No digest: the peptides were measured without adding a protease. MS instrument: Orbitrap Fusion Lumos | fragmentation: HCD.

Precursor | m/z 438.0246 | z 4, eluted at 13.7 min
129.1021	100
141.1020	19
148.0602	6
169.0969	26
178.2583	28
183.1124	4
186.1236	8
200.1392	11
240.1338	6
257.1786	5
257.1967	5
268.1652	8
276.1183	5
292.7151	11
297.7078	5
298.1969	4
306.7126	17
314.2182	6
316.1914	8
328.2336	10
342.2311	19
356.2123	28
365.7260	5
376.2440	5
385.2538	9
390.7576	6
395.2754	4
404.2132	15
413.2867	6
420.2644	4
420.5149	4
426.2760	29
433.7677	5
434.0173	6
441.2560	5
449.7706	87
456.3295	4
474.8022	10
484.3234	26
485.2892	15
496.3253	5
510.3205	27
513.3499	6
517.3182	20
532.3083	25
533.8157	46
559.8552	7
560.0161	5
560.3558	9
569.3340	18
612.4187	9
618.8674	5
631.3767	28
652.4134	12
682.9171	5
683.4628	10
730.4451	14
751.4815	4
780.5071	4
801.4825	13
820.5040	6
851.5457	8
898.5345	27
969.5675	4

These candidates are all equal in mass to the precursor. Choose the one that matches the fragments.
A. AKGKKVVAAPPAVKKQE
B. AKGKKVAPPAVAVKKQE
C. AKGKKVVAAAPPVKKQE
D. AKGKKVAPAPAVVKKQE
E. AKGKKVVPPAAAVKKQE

The answer is D, AKGKKVAPAPAVVKKQE. Count the b and y ions that match: 18 for A, 28 for B, 18 for C, 34 for D and 18 for E.

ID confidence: high
Annotated peaks: 449.7706 = y8(2+), 533.8157 = y10(2+), 426.2760 = b9(2+), 356.2123 = y10(3+), 631.3767 = y5, 898.5345 = y8, 510.3205 = b11(2+), 169.0969 = int(AP), 484.3234 = int(VKKQ), 532.3083 = y4, 517.3182 = y15(3+), 342.2311 = b7(2+), 141.1020 = int(AP-CO), 569.3340 = y11(2+), 306.7126 = b6(2+), 404.2132 = y3, 485.2892 = y9(2+), 730.4451 = y6, 801.4825 = y7, 200.1392 = b2, 474.8022 = b10(2+), 385.2538 = b4, 612.4187 = b6, 560.3558 = y16(3+) M+1, 186.1236 = int(KG), 851.5457 = b9, 268.1652 = int(VAP), 316.1914 = y5(2+), 559.8552 = b12(2+), 314.2182 = int(KGK), 434.0173 = precursor-NH3(4+) M+1, 148.0602 = y1, 390.7576 = b8(2+), 240.1338 = b3-NH3, 413.2867 = int(GKKV), 513.3499 = b5, 496.3253 = b5-NH3, 682.9171 = y13(2+), 441.2560 = y8-NH3(2+), 257.1967 = int(KK), 618.8674 = y12(2+), 365.7260 = y6(2+), 276.1183 = y2, 433.7677 = precursor-NH3(4+), 257.1786 = b5(2+), 297.7078 = b6-H2O(2+), 560.0161 = y16(3+), 420.5149 = y16(4+) M+1, 298.1969 = b6-NH3(2+), 420.2644 = y16(4+), 780.5071 = b8, 969.5675 = y9, 183.1124 = b2-NH3